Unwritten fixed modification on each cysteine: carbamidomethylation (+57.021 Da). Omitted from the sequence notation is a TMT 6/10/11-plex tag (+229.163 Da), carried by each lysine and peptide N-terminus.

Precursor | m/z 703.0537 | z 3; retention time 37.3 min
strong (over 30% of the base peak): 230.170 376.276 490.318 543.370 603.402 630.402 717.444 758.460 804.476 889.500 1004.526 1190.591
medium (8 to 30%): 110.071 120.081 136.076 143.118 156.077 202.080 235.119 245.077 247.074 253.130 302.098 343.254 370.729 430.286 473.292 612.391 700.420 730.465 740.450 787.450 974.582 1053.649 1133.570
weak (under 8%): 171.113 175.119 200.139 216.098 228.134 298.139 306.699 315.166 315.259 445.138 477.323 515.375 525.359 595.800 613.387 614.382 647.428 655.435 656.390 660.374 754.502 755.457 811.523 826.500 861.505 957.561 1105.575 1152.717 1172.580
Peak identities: y2 at 490.318, y5 at 804.476, b5 at 758.460, b9 at 1190.591, intact tag at 230.170, y1 at 376.276, b3 at 543.370, b7 at 1004.526, y3 at 603.402, b4 at 630.402, y4 at 717.444, b6 at 889.500, y5-17 at 787.450, b8 at 1133.570, b2 at 430.286, DE internal at 245.077, b5-18 at 740.450, DEG internal at 302.098, b1 at 343.254, GI-28 internal at 143.118, b4-18 at 612.391, y2-17 at 473.292, MD internal at 247.074, y7 at 974.582, y4-17 at 700.420, a5 at 730.465, a3 at 515.375, SQ internal at 216.098, b3-18 at 525.359, b9-18 at 1172.580, ISN internal at 315.166, a8 at 1105.575, NL-28 internal at 200.139, a6 at 861.505, y7-17 at 957.561, GI internal at 171.113, NL internal at 228.134, a1 at 315.259
Ranked matches:
#1 ISISQMDEGISNLNK (confidence 99%)
Elemental formula: C84[13C]8H157N21[15N]2O30S | Matched intensity: 81% | Bond coverage: 14 of 14 | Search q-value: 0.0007 | Neutral mass: 2106.139 Da | Residues the ladder does not order: none

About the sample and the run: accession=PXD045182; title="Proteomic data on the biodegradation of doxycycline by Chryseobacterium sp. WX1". In terms of species, the sample is from Chryseobacterium sp. P567. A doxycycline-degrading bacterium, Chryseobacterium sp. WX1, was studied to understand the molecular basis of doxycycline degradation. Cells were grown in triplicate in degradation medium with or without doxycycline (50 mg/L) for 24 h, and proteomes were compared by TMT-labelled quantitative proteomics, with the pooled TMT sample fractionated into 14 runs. Sample conditions: strain: WX1; material: cells; time: 24 h; medium: doxycycline degradation medium. Digestion enzyme: trypsin. Instrument: Orbitrap Exploris 480 (fragmentation by HCD).